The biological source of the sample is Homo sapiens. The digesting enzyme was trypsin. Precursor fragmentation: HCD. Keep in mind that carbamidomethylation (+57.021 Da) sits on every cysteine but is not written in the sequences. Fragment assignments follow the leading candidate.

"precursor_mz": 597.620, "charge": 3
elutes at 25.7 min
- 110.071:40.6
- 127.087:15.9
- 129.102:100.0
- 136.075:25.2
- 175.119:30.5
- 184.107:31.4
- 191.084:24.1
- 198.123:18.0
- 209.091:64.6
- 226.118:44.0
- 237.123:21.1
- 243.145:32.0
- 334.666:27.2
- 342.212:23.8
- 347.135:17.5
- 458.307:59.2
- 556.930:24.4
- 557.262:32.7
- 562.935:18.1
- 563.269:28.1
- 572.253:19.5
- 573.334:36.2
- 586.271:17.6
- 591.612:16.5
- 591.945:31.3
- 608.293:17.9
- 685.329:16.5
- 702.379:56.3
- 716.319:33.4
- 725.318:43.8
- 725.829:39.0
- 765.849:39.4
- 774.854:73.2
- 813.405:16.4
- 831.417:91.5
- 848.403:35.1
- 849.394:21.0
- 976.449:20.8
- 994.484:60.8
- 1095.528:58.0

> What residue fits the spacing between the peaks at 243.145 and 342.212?
The gap comes to 99.067. The residue that fits is valine (V), residue mass 99.068.

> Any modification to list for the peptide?
No modification to report.

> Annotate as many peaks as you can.
y1 +R (175.119), y4 +AIV (458.307), y5 +D (573.334), y6 +E (702.379), y7 +E (831.417), y8 +Y (994.484), y9 +T (1095.528), y12(2+) +CGH (725.318), y13(2+) +V (774.854), b2 +NK (243.145), b3 +V (342.212), y7-H2O (813.405), y12-H2O(2+) (716.319), y13-H2O(2+) (765.849), b2-NH3 (226.118), p-H2O(3+) (591.612), p-NH3(3+) (591.945), Imm-H (110.071), Imm-Y (136.075)

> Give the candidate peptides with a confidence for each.
1) NKVCGHTYEEDAIVR [confident, 99%]

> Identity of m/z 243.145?
The m/z 243.145 peak is b2, meaning the first 2 residues (NK), charge 1+.

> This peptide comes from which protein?
E3 SUMO-protein ligase NSE2 (NSMCE2, Q96MF7), residues 182 to 196.

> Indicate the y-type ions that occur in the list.
y1, y4, y5, y6, y7, y8, y9, y12 and y13.

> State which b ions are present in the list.
b2 and b3.